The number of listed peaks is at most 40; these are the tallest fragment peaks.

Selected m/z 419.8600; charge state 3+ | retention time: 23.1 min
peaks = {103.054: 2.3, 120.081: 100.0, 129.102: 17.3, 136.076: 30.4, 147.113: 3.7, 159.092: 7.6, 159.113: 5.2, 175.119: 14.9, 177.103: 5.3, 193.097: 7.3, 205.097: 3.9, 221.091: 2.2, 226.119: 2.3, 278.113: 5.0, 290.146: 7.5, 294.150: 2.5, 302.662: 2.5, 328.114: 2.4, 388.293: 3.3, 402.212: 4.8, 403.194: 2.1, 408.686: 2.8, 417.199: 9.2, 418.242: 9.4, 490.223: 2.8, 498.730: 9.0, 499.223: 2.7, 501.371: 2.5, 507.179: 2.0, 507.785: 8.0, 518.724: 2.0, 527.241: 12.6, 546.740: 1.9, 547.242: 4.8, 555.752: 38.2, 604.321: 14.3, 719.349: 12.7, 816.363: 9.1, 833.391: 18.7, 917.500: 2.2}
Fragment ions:
y_1 +R: 175.119
y_2 +D: 290.146
y_3 +K: 418.242
y_4 +W: 604.321
y_4 2+: 302.662
y_5 +D: 719.349
y_6 +N: 833.391
y_6 2+: 417.199
y_7 2+ +Y: 498.730
y_8 2+ +G: 527.241
y_9 2+ +G: 555.752
b_2 +FG: 205.097
y_4-NH3 2+: 294.150
y_6-NH3: 816.363
y_6-NH3 2+: 408.686
y_8-NH3 2+: 518.724
y_9-NH3 2+: 547.242
a_2: 177.103
GY-CO internal: 193.097
GY internal: 221.091
YN internal: 278.113
imm. F: 120.081
imm. Y: 136.076
imm. W: 159.092
Best match: FGGYNDWKDR (confidence 0.99)
Mods: none
Precursor mass error: +0.6 ppm
Matched intensity: 84%
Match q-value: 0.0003
Protein match: Xylose isomerase domain-containing protein TIM barrel (Celly_1663, F0RAT1)
Protein positions: 258-267
Precursor neutral mass: 1256.558 Da

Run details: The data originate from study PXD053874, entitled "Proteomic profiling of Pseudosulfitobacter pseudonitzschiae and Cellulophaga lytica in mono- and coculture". Species listed for the study: Cellulophaga lytica and Pseudosulfitobacter pseudonitzschiae. Experimental condition: material: cells from agar colonies; medium: RMAR agar (1.2% agar). The proteins had been digested by trypsin. The peptide ions were fragmented by HCD; the mass spectrometer was Orbitrap Exploris 480.